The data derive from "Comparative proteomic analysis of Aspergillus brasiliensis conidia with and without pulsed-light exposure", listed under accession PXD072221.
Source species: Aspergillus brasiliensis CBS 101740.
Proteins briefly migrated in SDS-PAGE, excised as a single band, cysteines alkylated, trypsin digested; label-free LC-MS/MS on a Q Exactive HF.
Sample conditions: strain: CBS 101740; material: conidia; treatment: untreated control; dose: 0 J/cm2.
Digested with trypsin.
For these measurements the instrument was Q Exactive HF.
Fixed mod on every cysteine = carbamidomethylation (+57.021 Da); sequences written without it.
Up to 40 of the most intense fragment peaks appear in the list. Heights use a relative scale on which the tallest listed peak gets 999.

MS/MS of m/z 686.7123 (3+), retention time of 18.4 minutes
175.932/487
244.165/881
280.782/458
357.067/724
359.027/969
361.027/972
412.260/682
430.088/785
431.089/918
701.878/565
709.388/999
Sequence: AGLAESKPAAEPVKPAEPAPK
Posterior probability: 60%
Other candidates: nothing close
Precursor neutral mass: 2057.115 Da
Peak identities: 244.165 [y2] | 412.260 [y4] | 709.388 [y7]